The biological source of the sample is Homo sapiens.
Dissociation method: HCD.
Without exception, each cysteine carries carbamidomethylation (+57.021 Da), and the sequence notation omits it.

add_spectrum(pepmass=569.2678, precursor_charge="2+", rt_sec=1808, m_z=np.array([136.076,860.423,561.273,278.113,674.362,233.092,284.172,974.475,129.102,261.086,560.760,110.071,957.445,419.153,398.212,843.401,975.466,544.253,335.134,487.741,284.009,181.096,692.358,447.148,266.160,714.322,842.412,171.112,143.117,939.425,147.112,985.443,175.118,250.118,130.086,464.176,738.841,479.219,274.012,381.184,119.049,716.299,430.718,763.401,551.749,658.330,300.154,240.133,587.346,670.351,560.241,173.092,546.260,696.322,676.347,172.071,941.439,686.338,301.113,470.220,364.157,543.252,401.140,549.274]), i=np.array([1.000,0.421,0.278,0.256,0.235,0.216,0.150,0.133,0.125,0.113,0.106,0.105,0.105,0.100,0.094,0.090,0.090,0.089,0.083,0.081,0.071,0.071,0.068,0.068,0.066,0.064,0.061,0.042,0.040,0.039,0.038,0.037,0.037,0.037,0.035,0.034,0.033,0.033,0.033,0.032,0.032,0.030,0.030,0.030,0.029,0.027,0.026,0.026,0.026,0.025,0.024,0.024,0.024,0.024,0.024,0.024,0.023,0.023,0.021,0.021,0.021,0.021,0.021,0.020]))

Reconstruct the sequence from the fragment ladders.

The 2+ precursor ion, m/z 569.2678, has neutral mass 1136.521 Da.

We read the y series from the C-terminus, starting from water plus a proton (19.018):
y1 147.112: +128.094 = K
y2 284.172: +137.060 = H
y3 398.212: +114.040 = N
y4 561.273: +163.061 = Y
y5 674.362: +113.089 = L/I
y 860.423: +186.061 = tentatively W, or A + D, or E + G, order unknown
y 974.475: +114.052 = N
What remains between the final y ion and the whole peptide (MH+)? 163.05 = Y

The b-ion series, read from the N-terminus, with a start of 1.007 (one proton):
b2 278.113: +277.106 = tentatively N + Y, order unknown
b3 335.134: +57.021 = G
b4 464.176: +129.042 = E

YNGEIYNHK is the matched peptide, and its calculated mass is 1136.525 Da. Caveat: nothing in these steps tells L from I.

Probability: 0.99
Fragment matches:
147.112: y(1)+
284.172: y(2)+
398.212: y(3)+
561.273: y(4)+
674.362: y(5)+
860.423: y(7)+
430.718: y(7)++
974.475: y(8)+
487.741: y(8)++
278.113: b(2)+
335.134: b(3)+
464.176: b(4)+
129.102: y(1)-H2O+
130.086: y(1)-NH3+
266.160: y(2)-H2O+
381.184: y(3)-NH3+
544.253: y(4)-NH3+
842.412: y(7)-H2O+
843.401: y(7)-NH3+
957.445: y(8)-NH3+
479.219: y(8)-NH3++
261.086: b(2)-NH3+
447.148: b(4)-NH3+
560.241: b(5)-NH3+
250.118: a(2)+
560.760: precursor-NH3++
172.071: NG internal
300.154: GEI internal
301.113: NGE internal
110.071: immonium H
136.076: immonium Y